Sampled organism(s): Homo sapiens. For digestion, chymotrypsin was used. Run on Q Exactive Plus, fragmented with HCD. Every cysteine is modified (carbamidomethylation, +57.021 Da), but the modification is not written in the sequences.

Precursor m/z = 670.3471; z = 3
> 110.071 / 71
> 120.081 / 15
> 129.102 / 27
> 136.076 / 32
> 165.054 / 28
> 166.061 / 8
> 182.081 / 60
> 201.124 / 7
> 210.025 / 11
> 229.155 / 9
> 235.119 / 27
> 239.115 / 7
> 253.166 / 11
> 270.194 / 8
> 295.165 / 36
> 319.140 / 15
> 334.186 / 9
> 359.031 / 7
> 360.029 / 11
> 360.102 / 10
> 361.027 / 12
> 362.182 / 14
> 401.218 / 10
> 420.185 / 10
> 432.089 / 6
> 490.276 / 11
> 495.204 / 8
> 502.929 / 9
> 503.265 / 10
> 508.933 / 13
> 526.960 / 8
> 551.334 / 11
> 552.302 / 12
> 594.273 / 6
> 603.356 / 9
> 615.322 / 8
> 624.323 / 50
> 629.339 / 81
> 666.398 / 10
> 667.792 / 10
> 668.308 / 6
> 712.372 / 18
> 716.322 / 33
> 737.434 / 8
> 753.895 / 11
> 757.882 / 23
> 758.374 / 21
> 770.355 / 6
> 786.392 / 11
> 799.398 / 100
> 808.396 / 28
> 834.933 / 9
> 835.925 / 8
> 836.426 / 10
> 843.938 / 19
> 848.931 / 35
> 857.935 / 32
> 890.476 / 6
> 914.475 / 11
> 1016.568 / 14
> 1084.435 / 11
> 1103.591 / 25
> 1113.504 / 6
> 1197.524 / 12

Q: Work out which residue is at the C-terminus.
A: It is tyrosine (Y).

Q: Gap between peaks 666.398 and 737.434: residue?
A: The residue matching the gap of 71.036 is alanine (A), residue mass 71.037.

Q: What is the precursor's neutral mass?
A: The neutral mass is 2008.019 Da, from (m/z − 1.00728) × 3.

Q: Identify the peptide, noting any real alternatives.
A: RLEGPLAAAHSPGPCTVLY (very strong)

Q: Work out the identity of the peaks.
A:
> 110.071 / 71 immonium H
> 120.081 / 15 ?
> 129.102 / 27 ?
> 136.076 / 32 immonium Y
> 165.054 / 28 ?
> 166.061 / 8 ?
> 182.081 / 60 y1+
> 201.124 / 7 int. TV
> 210.025 / 11 ?
> 229.155 / 9 ?
> 235.119 / 27 ?
> 239.115 / 7 ?
> 253.166 / 11 b2-NH3+
> 270.194 / 8 b2+
> 295.165 / 36 y2+
> 319.140 / 15 ?
> 334.186 / 9 ?
> 359.031 / 7 ?
> 360.029 / 11 ?
> 360.102 / 10 ?
> 361.027 / 12 ?
> 362.182 / 14 ?
> 401.218 / 10 ?
> 420.185 / 10 ?
> 432.089 / 6 ?
> 490.276 / 11 ?
> 495.204 / 8 ?
> 502.929 / 9 ?
> 503.265 / 10 ?
> 508.933 / 13 ?
> 526.960 / 8 ?
> 551.334 / 11 ?
> 552.302 / 12 b11++
> 594.273 / 6 ?
> 603.356 / 9 ?
> 615.322 / 8 ?
> 624.323 / 50 ?
> 629.339 / 81 b13++
> 666.398 / 10 b6+
> 667.792 / 10 ?
> 668.308 / 6 ?
> 712.372 / 18 ?
> 716.322 / 33 ?
> 737.434 / 8 b7+
> 753.895 / 11 ?
> 757.882 / 23 b15++
> 758.374 / 21 ?
> 770.355 / 6 ?
> 786.392 / 11 ?
> 799.398 / 100 b16-H2O++
> 808.396 / 28 b16++
> 834.933 / 9 ?
> 835.925 / 8 ?
> 836.426 / 10 ?
> 843.938 / 19 ?
> 848.931 / 35 b17-H2O++
> 857.935 / 32 b17++
> 890.476 / 6 ?
> 914.475 / 11 b18++
> 1016.568 / 14 b10+
> 1084.435 / 11 ?
> 1103.591 / 25 b11+
> 1113.504 / 6 ?
> 1197.524 / 12 ?

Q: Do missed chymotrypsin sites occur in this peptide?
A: 3, located after L2, L6 and L18.